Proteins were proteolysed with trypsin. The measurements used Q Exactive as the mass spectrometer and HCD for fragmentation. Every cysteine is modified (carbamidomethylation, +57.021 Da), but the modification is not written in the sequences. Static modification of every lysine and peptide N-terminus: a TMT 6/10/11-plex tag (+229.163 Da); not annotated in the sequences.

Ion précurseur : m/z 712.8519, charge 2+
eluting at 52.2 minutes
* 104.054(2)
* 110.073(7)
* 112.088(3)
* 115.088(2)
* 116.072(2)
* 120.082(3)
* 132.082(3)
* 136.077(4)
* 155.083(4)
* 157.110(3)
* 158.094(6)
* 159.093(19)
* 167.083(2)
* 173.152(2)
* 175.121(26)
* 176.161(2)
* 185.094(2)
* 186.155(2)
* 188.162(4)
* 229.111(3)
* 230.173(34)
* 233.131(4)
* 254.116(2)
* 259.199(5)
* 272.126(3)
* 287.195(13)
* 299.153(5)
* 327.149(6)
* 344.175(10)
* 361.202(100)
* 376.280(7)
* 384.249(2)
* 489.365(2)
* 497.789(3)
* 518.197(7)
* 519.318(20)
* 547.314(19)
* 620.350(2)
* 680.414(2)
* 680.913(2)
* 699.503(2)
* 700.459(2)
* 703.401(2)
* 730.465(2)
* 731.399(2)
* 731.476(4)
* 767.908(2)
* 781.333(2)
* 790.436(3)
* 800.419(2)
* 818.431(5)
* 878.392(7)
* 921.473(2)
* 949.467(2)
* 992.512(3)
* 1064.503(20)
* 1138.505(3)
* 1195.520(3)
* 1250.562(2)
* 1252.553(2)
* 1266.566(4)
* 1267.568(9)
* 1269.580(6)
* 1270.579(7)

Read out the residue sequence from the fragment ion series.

A neutral mass of 1423.689 Da follows from the precursor at m/z 712.8519 with charge 2+.

The y ions, taken from the C-terminus, build up from water plus a proton (19.018):
y1 175.121: +156.103 = R
y2 361.202: +186.081 = W
y ion 781.333: +420.131 = residues not identified by this step
y ion 878.392: +97.059 = P
y ion 1138.505: +260.113 = a gap that fits L/I + M(+15.99), or P + Y (order open)
The last y ion falls 286.19 short of MH+, which corresponds to G with the terminal +229.16

The b-ion series, read from the N-terminus, with a start of 1.007 (one proton):
b1 287.195: +286.188 = G with the terminal +229.16
b2 384.249: +97.054 = P
b3 547.314: +163.065 = Y
b5 731.399: +184.085 = a gap that fits P + S (order open)
b6 818.431: +87.032 = S
b7 949.467: +131.036 = M
b8 1064.503: +115.036 = D
End of the b ladder to MH+ - H2O: 342.18 = a gap that fits R + W (order open)

Between the cleavages of b 731.399 and y 781.333, by the precursor mass: 87.03 = S

The matched peptide reads GPYPSSMDWR and has a calculated mass of 1423.676 Da.

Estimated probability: 99%
Annotation:
104.054 → Imm-M
112.088 → Imm-R-NH3
136.077 → Imm-Y
157.110 → y1-H2O
158.094 → y1-NH3
159.093 → Imm-W
167.083 → int PS-H2O
175.121 → y1
185.094 → int PS
230.173 → whole tag
254.116 → int PSS-H2O
259.199 → a1
272.126 → int PSS
287.195 → b1
344.175 → y2-NH3
361.202 → y2
384.249 → b2
518.197 → int PSSMD
519.318 → a3
547.314 → b3
703.401 → a5
731.399 → b5
781.333 → y6
790.436 → a6
800.419 → b6-H2O
818.431 → b6
878.392 → y7
921.473 → a7
949.467 → b7
1064.503 → b8
1138.505 → y9